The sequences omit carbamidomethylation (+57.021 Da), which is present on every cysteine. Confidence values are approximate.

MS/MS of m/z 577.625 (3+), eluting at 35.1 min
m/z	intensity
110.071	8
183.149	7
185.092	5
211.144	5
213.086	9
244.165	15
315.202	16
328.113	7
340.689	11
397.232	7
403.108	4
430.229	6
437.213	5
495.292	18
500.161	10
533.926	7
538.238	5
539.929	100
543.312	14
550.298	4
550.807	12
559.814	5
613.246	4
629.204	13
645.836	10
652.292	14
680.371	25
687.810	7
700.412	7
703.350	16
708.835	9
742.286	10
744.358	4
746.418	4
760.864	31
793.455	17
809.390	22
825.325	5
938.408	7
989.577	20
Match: LPDDGDEPVLHLDAPK
Estimated confidence: firm, 99%
PTMs: none | Elemental formula: C76H119N19O27 | Explained intensity: 89% | Bonds covered: 12 of 15 | Order not fixed by the main ion series: G5-D6, P8-V9, P15-K16
Ion assignments: 110.07 (imm. H), 183.15 (a2), 185.09 (internal-PD-CO), 211.14 (b2), 213.09 (internal-PD), 244.17 (y2), 315.20 (y3), 328.11 (internal-PDD), 340.69 (y6^2), 397.23 (y7^2), 403.11 (internal-DDGD), 430.23 (y4), 437.21 (internal-HLDA), 495.29 (y9^2), 500.16 (internal-PDDGD), 539.93 (y15^3), 543.31 (y5), 550.81 (y10-H2O^2), 559.81 (y10^2), 613.25 (b6), 629.20 (internal-PDDGDE), 645.84 (y12^2), 680.37 (y6), 703.35 (y13^2), 708.84 (b13^2), 742.29 (b7), 744.36 (b14^2), 760.86 (y14^2), 793.46 (y7), 809.39 (y15^2), 938.41 (b9), 989.58 (y9)

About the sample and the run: Spectra were acquired by HCD fragmentation; the instrument was Orbitrap Fusion ETD. Origin: chemical peptide synthesis.